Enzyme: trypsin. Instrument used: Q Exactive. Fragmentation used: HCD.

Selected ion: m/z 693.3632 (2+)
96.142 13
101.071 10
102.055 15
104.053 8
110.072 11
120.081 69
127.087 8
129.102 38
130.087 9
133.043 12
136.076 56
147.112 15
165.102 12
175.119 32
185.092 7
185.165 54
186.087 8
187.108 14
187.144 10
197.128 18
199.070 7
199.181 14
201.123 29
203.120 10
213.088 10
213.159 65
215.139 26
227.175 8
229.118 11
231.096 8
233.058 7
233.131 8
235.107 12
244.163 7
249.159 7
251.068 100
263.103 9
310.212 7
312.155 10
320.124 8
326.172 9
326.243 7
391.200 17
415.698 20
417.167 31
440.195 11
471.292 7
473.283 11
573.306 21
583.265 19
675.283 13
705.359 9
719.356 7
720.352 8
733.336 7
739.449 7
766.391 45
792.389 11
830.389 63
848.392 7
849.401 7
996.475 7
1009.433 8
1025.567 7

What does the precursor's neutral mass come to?
By the relation M = (m/z − 1.00728) × 2, M is 1384.712 Da.

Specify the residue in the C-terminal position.
K (lysine).

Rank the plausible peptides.
VLLTEPPMNPM(ox)K
Estimated probability: 0.95

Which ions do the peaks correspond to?
147.112 -> y1 | 391.200 -> y3 | 733.336 -> y6 | 830.389 -> y7 | 415.698 -> y7 2+ | 213.159 -> b2 | 326.243 -> b3 | 129.102 -> y1-H2O | 130.087 -> y1-NH3 | 766.391 -> y7-CH4SO | 996.475 -> y9-CH4SO | 185.165 -> a2 | 440.195 -> int PPMN | 102.055 -> imm E | 104.053 -> imm M

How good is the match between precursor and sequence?
A theoretical m/z of 693.3620 puts the error at +1.7 ppm.